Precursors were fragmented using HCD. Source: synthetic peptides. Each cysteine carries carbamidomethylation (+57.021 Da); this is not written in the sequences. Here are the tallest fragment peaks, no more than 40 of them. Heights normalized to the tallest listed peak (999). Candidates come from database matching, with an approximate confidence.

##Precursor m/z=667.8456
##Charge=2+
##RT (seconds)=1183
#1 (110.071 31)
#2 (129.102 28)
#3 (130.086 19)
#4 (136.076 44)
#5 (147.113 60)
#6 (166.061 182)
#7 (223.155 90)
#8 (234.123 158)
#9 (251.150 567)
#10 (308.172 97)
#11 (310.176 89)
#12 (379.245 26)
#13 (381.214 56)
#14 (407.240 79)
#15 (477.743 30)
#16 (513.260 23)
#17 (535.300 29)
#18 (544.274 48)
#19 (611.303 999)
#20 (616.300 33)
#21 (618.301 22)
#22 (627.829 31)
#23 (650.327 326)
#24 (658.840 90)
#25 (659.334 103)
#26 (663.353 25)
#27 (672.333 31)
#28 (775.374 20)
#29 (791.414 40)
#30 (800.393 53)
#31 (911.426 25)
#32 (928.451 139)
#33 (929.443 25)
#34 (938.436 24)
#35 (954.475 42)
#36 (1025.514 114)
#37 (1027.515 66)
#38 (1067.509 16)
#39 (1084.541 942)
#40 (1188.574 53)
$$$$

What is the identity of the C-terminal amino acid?
K, lysine.

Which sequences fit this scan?
IHGVQQQYAYK 99%

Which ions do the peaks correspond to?
110.071  Imm-H
129.102  y1-18
130.086  y1-17
136.076  Imm-Y
147.113  y1
223.155  a2
251.150  b2
308.172  b3
310.176  y2
379.245  a4
381.214  y3
407.240  b4
477.743  b8^2+
513.260  b9^2+
535.300  b5
544.274  y4
611.303  y10^2+
658.840  precursor-18^2+
659.334  precursor-17^2+
663.353  b6
672.333  y5
791.414  b7
800.393  y6
911.426  y7-17
928.451  y7
954.475  b8
1025.514  b9
1027.515  y8
1067.509  y9-17
1084.541  y9
1188.574  b10

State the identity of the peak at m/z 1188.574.
The peak at m/z 1188.574 belongs to b10, i.e. the first 10 residues (IHGVQQQYAY), charge 1+.

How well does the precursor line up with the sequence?
The calculated value is m/z 667.8462, and the resulting error is -0.9 ppm.

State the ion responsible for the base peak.
You are looking at y10^2+ at m/z 611.303, which corresponds to the last 10 residues (HGVQQQYAYK), charge 2+.

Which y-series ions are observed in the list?
y1, y2, y3, y4, y5, y6, y7, y8, y9 and y10.